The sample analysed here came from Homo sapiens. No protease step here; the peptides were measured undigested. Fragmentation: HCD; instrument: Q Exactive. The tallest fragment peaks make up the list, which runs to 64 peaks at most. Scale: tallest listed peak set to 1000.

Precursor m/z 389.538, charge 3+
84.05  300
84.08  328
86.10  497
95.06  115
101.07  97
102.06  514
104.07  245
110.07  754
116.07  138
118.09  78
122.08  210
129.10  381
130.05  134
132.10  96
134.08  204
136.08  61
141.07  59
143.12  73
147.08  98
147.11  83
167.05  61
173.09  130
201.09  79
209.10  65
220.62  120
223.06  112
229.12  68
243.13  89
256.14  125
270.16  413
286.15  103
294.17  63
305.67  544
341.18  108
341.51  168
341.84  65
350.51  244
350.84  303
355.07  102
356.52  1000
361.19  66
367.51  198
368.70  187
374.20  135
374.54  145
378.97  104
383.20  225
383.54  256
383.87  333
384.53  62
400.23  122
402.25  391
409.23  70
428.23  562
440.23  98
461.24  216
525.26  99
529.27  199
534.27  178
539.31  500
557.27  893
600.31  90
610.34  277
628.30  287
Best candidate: REAAEAHRQV
Posterior probability: 99%
Also possible: none found
Monoisotopic mass: 1165.5952 Da
Cleavages seen: 7 of 9
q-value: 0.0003
Protein: Methionine aminopeptidase 2 (METAP2, P50579)
Position in protein: 170-179
Measured neutral mass: 1165.592 Da
Ion assignments:
84.05  300 immonium E-18
84.08  328 none
86.10  497 none
95.06  115 none
101.07  97 immonium Q
102.06  514 immonium E
104.07  245 none
110.07  754 immonium H
116.07  138 none
118.09  78 y1
122.08  210 none
129.10  381 none
130.05  134 none
132.10  96 none
134.08  204 none
136.08  61 none
141.07  59 none
143.12  73 none
147.08  98 none
147.11  83 none
167.05  61 none
173.09  130 internal-EA-28
201.09  79 internal-EA
209.10  65 internal-AH
220.62  120 none
223.06  112 none
229.12  68 y2-17
243.13  89 none
256.14  125 none
270.16  413 y4(2+)
286.15  103 b2
294.17  63 internal-HR
305.67  544 y5(2+)
341.18  108 none
341.51  168 none
341.84  65 none
350.51  244 none
350.84  303 none
355.07  102 none
356.52  1000 none
361.19  66 y6-18(2+)
367.51  198 none
368.70  187 none
374.20  135 none
374.54  145 none
378.97  104 none
383.20  225 none
383.54  256 precursor-18(3+)
383.87  333 precursor-17(3+)
384.53  62 none
400.23  122 a4
402.25  391 y3
409.23  70 none
428.23  562 b4
440.23  98 none
461.24  216 b8(2+)
525.26  99 b9(2+)
529.27  199 a5
534.27  178 none
539.31  500 y4
557.27  893 b5
600.31  90 a6
610.34  277 y5
628.30  287 b6